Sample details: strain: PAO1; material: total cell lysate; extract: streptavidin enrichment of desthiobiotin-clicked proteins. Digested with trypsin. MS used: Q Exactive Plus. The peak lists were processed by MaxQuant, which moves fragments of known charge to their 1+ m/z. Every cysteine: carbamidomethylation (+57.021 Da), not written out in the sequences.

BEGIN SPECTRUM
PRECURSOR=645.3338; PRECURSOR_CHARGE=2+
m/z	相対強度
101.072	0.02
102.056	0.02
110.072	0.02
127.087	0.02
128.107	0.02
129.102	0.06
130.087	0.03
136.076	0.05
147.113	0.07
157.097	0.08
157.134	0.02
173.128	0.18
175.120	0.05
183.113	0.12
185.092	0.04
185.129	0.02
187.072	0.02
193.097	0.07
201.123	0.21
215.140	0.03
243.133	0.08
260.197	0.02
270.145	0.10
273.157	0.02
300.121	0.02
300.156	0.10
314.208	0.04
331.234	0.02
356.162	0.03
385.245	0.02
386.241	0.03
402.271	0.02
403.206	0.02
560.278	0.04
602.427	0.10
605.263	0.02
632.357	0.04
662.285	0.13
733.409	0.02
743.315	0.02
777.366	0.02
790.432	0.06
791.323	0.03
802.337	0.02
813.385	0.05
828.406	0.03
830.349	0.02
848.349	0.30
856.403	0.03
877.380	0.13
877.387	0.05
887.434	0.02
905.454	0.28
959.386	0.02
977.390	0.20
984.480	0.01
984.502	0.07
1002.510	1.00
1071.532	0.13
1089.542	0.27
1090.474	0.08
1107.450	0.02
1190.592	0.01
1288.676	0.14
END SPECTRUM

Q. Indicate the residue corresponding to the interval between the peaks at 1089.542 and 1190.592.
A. The observed gap, 101.050, agrees with the residue mass of threonine (T), 101.048.

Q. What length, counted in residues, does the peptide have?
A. Length: 13 residues.

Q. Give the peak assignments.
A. y_1 147.113, y_2 260.197, y_3 331.234, y_4 402.271, y_6 632.357, y_7 733.409, y_8 790.432, y_9 905.454, y_10 1002.510, y_11 1089.542, y_12 1190.592, b_2 201.123, y_1-H2O 129.102, y_1-NH3 130.087, y_3-NH3 314.208, y_4-NH3 385.245, y_10-H2O 984.502, y_11-H2O 1071.532, b_2-H2O 183.113, b_3-H2O 270.145, a_2 173.128, int(SP-CO) 157.097, int(AI-CO) 157.134, int(SP) 185.092, int(AI) 185.129, int(SPN[+0.9840]) 300.121, imm(E) 102.056

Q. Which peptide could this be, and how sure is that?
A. VTSPN[+0.9840]GTTEAAIK [99%]

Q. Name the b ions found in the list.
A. b2.